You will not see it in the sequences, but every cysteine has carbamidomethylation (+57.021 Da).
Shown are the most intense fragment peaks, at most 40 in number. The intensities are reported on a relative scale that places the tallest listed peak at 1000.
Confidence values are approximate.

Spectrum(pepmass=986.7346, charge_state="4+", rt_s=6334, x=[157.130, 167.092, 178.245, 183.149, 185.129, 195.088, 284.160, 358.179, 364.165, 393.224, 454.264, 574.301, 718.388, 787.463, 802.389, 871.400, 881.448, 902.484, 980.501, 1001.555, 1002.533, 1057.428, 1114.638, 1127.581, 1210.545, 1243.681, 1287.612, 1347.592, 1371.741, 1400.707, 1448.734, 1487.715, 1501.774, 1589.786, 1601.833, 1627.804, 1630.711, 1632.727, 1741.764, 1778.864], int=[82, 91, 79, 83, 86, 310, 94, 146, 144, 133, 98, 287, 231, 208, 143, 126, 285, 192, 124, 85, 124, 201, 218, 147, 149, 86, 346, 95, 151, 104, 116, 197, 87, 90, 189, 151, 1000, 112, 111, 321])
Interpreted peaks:
364.165 → y3 +GCK
574.301 → y5 +PL
802.389 → y8 +GGN
1210.545 → y12
1347.592 → y13 +H
1630.711 → y16 +PGE
185.129 → b2 +AL
1002.533 → b11
1741.764 → y17-NH3
871.400 → y17-NH3^2
284.160 → int(PVS)
358.179 → int(PIM(ox))
454.264 → int(PVSAV)
Sequence: ALSGGVYPVSAVLADDPIM(ox)LSIQPGEHGSTYGGNPLGCK [0.60]
Measured neutral mass: 3942.909 Da

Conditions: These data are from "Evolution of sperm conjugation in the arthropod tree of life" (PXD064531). The sample: organism: Cuerna striata; material: spermatostyles (pooled from several males); extract: SDS-PAGE gel slice, in-gel tryptic digest; fraction: gel slice 3. Proteins were proteolysed with trypsin. Mass spectrometer: Orbitrap Fusion Lumos.